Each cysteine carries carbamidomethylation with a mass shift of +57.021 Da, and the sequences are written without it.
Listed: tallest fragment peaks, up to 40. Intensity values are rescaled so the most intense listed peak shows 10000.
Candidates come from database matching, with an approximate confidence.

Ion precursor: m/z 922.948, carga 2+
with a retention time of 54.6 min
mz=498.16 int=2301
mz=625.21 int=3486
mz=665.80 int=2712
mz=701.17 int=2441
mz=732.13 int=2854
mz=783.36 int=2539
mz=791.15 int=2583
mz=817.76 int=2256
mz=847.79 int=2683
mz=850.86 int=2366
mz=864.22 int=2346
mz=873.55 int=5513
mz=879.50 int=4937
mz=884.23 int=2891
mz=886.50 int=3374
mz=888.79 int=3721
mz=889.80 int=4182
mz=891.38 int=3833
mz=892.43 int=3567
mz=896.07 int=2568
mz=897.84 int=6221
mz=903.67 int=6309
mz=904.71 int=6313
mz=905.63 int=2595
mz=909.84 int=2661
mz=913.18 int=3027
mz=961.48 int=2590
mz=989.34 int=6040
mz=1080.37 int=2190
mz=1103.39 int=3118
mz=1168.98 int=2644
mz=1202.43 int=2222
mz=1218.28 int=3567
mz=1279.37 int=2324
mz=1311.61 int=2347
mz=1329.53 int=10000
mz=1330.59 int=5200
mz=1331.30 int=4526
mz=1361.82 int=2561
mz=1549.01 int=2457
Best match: SEGLEPEAAGTAESEVLR
Posterior probability: 90%
Mods: none; Molecular formula: C76H125N21O32; Monoisotopic mass: 1843.8800 Da; Backbone bonds with an ion: 5 of 17; Precursor neutral mass: 1843.881 Da; Residues whose order the peaks leave open: E2-E5, P6-E7, G10-A12, E13-R18
Peak assignments:
mz=498.16 int=2301 b5-H2O or y4-H2O
mz=625.21 int=3486 ?
mz=665.80 int=2712 ?
mz=701.17 int=2441 ?
mz=732.13 int=2854 y6
mz=783.36 int=2539 ?
mz=791.15 int=2583 ?
mz=817.76 int=2256 ?
mz=847.79 int=2683 ?
mz=850.86 int=2366 ?
mz=864.22 int=2346 ?
mz=873.55 int=5513 ?
mz=879.50 int=4937 y17 2+
mz=884.23 int=2891 b9
mz=886.50 int=3374 ?
mz=888.79 int=3721 ?
mz=889.80 int=4182 ?
mz=891.38 int=3833 ?
mz=892.43 int=3567 ?
mz=896.07 int=2568 ?
mz=897.84 int=6221 ?
mz=903.67 int=6309 ?
mz=904.71 int=6313 ?
mz=905.63 int=2595 ?
mz=909.84 int=2661 ?
mz=913.18 int=3027 ?
mz=961.48 int=2590 y9
mz=989.34 int=6040 ?
mz=1080.37 int=2190 ?
mz=1103.39 int=3118 y11
mz=1168.98 int=2644 ?
mz=1202.43 int=2222 ?
mz=1218.28 int=3567 ?
mz=1279.37 int=2324 ?
mz=1311.61 int=2347 y13-H2O or b14-H2O
mz=1329.53 int=10000 y13
mz=1330.59 int=5200 y13 iso1
mz=1331.30 int=4526 ?
mz=1361.82 int=2561 ?
mz=1549.01 int=2457 ?

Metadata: Proteolytic enzyme: trypsin. The peptide ions were fragmented by CID. Fragment m/z values are accurate only to about 0.5.